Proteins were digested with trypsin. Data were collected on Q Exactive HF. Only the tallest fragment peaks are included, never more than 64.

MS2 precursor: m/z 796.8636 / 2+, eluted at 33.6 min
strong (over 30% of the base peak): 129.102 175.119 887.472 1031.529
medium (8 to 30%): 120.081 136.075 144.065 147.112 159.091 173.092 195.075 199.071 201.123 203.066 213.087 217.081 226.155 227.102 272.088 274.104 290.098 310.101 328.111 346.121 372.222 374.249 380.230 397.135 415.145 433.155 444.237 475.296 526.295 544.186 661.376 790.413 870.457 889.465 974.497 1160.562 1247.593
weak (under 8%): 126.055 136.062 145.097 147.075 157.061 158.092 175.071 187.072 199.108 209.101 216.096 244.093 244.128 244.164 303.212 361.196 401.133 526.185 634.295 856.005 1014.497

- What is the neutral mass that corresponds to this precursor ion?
  The m/z less the proton mass (1.00728), all multiplied by 2, is 1591.713 Da.

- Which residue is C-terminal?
  It is arginine (R).

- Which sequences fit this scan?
  - [Acetyl]-TSDSEGSPEWTAKR | 0.99

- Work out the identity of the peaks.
  144.065 [b_1] | 145.097 [internal TA-CO] | 158.092 [y_1-NH3] | 159.091 [imm. W] | 173.092 [internal TA] | 175.071 [internal SD-CO] | 175.119 [y_1] | 187.072 [internal EG] | 199.071 [internal SE-H2O] | 199.108 [internal PE-CO] | 203.066 [internal SD] | 213.087 [b_2-H2O] | 217.081 [internal SE] | 227.102 [internal PE] | 272.088 [internal SDS-H2O] | 274.104 [internal SEG] | 290.098 [internal SDS] | 303.212 [y_2] | 328.111 [b_3-H2O] | 346.121 [b_3] | 374.249 [y_3] | 415.145 [b_4-H2O] | 433.155 [b_4] | 444.237 [y_7 2+] | 475.296 [y_4] | 544.186 [b_5-H2O] | 661.376 [y_5] | 790.413 [y_6] | 887.472 [y_7] | 974.497 [y_8] | 1014.497 [y_9-NH3] | 1031.529 [y_9] | 1160.562 [y_10] | 1247.593 [y_11]